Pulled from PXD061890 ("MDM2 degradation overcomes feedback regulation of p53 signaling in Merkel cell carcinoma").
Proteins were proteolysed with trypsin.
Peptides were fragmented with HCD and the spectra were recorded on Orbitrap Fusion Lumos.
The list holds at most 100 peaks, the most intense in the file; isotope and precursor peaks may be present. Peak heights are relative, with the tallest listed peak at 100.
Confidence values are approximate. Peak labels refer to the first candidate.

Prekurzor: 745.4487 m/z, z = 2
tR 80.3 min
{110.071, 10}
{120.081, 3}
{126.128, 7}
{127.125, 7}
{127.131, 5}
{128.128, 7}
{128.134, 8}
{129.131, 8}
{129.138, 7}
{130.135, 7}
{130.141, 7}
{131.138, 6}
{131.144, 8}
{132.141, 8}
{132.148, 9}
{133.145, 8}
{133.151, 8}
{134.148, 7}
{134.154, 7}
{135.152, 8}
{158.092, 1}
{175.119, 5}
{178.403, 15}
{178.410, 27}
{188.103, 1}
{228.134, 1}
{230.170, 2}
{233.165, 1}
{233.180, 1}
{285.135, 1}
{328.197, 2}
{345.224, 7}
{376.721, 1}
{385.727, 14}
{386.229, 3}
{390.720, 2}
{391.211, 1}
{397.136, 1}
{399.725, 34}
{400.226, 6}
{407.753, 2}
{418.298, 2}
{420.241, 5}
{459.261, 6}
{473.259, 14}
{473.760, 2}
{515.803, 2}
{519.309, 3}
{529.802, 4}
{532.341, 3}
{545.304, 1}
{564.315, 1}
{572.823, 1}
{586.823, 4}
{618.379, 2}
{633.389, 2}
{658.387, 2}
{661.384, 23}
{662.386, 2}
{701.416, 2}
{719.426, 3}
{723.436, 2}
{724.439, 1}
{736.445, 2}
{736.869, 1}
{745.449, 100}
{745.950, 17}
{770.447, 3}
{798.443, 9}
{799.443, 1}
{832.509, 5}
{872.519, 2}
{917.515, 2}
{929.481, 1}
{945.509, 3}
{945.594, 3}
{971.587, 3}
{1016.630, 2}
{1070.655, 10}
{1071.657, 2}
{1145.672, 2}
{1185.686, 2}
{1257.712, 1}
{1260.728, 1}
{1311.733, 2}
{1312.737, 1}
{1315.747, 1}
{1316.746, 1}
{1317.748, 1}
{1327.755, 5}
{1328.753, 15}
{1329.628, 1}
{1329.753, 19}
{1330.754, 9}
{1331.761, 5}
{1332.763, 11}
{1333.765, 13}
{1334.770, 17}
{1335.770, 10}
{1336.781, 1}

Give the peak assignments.
y1 +R = 175.119 | y3 +GL = 345.224 | y5 +AE = 545.304 | y6 +L = 658.387 | y8 +TL = 872.519 | y9 +V = 971.587 | y10 +V = 1070.655 | b1 +[+304.2071]-D = 420.241 | b2 +V = 519.309 | b3 +V = 618.379 | b4 +T = 719.426 | b5 +L = 832.509 | b6 +L = 945.594 | b7 +A = 1016.630 | b8 +E = 1145.672 | y1-NH3 = 158.092 | y3-NH3 = 328.197 | b4-H2O = 701.416 | p-H2O²⁺ = 736.445 | p²⁺ = 745.449 | reporter ion = 126.128 | reporter ion = 127.125 | reporter ion = 127.131 | reporter ion = 128.128 | reporter ion = 128.134 | reporter ion = 129.131 | reporter ion = 129.138 | reporter ion = 130.135 | reporter ion = 130.141 | reporter ion = 131.138 | reporter ion = 131.144 | reporter ion = 132.141 | reporter ion = 132.148 | reporter ion = 133.145 | reporter ion = 133.151 | reporter ion = 134.148 | reporter ion = 134.154 | reporter ion = 135.152 | p²⁺ isotope = 745.950 | y10 isotope = 1071.657

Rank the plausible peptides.
[+304.2071]-DVVTLLAEGLR
How sure: 0.99

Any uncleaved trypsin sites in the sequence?
Missed sites: 0.

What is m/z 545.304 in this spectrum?
Assignment for m/z 545.304: y5, i.e. the last 5 residues (AEGLR), charge 1+.

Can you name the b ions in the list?
b1, b2, b3, b4, b5, b6, b7 and b8.

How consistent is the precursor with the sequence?
By calculation the m/z is 745.4491, which means an error of -0.5 ppm.